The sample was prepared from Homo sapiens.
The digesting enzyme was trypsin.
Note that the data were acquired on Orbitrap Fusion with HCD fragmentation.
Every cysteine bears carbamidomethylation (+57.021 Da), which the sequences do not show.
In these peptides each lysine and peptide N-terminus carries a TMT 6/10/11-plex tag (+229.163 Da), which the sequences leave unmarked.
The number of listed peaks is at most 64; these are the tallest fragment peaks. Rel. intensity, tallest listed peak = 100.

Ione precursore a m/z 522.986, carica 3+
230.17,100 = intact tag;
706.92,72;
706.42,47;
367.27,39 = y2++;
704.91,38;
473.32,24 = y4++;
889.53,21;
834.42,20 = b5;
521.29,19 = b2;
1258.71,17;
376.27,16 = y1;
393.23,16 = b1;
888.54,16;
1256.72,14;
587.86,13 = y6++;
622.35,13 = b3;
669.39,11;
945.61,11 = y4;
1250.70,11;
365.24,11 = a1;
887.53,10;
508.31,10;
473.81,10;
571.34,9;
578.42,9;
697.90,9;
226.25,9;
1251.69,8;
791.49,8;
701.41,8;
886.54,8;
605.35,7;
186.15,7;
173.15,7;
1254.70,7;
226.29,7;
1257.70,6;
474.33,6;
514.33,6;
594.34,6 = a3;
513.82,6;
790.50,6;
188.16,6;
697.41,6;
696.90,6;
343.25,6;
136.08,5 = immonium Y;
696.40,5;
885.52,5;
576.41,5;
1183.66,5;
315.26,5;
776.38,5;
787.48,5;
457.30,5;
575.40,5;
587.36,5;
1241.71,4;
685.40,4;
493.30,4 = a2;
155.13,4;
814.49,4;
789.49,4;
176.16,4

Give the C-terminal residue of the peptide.
That is lysine (K).

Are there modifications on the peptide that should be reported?
None to report.

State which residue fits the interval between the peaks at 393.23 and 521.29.
Difference 128.06, in line with glutamine (Q) (residue mass 128.06).

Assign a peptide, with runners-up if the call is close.
YQTPDKK
Conf.: firm, 98%
Other contenders: n/a